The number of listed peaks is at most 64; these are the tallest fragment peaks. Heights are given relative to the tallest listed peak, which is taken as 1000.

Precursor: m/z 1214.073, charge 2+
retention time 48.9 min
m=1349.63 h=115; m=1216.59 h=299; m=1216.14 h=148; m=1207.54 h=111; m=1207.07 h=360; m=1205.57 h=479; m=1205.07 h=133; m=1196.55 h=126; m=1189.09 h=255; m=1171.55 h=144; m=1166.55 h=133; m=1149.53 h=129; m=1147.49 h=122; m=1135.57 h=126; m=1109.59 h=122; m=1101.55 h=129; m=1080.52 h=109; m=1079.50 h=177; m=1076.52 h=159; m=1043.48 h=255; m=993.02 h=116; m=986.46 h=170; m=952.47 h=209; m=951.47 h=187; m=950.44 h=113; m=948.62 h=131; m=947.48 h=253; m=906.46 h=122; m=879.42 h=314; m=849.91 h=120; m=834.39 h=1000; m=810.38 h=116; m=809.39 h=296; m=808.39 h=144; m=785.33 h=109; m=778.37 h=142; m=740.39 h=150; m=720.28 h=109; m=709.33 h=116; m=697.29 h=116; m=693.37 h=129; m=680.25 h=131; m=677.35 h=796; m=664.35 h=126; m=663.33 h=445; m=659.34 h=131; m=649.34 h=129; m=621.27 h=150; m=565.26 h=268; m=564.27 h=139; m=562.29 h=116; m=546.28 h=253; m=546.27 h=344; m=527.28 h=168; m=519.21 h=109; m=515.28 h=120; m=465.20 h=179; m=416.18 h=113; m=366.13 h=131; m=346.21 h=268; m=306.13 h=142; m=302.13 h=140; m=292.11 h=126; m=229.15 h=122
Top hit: YSDVVLMAAESANELGNTSEAQK, confident, 99%
PTMs: none | Elemental formula: C101H163N27O40S | Theoretical neutral mass: 2426.1271 Da | Matched intensity: 43% | Cleavages seen: 14 of 22 | Neutral mass: 2426.131 Da | Order not shown by the fragments: Y1-D3, A9-E10, A12-N13, G16-N17, S19-E20, A21-K23
What each peak is: 302.13 = int(SDV); 346.21 = y_3; 366.13 = b_3; 465.20 = b_4; 562.29 = y_5; 564.27 = b_5; 659.34 = b_6-H2O; 663.33 = y_6; 677.35 = b_6; 808.39 = b_7; 810.38 = y_16²⁺; 834.39 = y_8; 879.42 = b_8; 947.48 = y_9; 1076.52 = y_10; 1079.50 = b_10; 1080.52 = y_21-NH3²⁺; 1166.55 = b_11; 1205.07 = p-H2O²⁺; 1205.57 = p-NH3²⁺

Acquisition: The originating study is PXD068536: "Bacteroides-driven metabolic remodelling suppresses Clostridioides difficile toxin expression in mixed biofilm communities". Sample source (organism): Phocaeicola dorei CL02T00C15. Conditions of this sample: strain: CL02T00C15; medium: SAB+ broth. Protein cleavage by trypsin. The measurements were made on timsTOF Pro.